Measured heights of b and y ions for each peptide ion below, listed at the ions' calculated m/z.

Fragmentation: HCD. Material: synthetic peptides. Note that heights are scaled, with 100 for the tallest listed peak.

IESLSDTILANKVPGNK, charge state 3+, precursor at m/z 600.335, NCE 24
[147.113 3] y1
[243.134 39] b2
[261.156 3] y2
[330.166 5] b3
[414.240 1] y8^2
[415.230 18] y4
[470.782 1] y9^2
[527.324 1] y10^2
[530.282 1] b5
[577.848 2] y11^2
[635.362 3] y12^2
[678.878 19] y13^2
[735.420 11] y14^2
[746.357 1] b7
[756.436 2] y7
[778.936 100] y15^2
[827.473 4] y8
[843.457 27] y16^2
[859.441 1] b8
[940.557 3] y9

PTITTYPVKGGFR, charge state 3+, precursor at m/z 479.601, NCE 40
[175.119 60] y1
[199.108 30] b2
[322.187 5] y2
[380.727 27] y7^2
[436.230 40] y4
[462.259 13] y8^2
[514.287 5] b5
[563.306 7] y10^2
[564.325 48] y5
[663.394 19] y6
[760.446 100] y7
[923.510 14] y8
[1024.557 11] y9
[1125.605 17] y10

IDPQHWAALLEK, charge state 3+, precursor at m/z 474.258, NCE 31
[147.113 32] y1
[229.118 62] b2
[276.155 31] y2
[296.148 3] b5^2
[389.239 24] y3
[460.225 2] b8^2
[484.272 56] y8^2
[502.324 16] y4
[548.301 7] y9^2
[573.361 32] y5
[591.289 1] b5
[596.827 100] y10^2
[644.398 46] y6
[654.341 30] y11^2
[830.477 59] y7
[919.442 10] b8
[967.536 65] y8
[1032.526 5] b9
[1095.595 4] y9

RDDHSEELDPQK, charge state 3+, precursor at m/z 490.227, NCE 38
[147.113 89] y1
[244.129 15] y4^2
[262.614 41] b4^2
[306.130 28] b5^2
[370.652 49] b6^2
[372.224 95] y3
[387.162 65] b3
[435.173 100] b7^2
[491.715 29] b8^2
[524.221 32] b4
[549.228 59] b9^2
[869.338 20] b7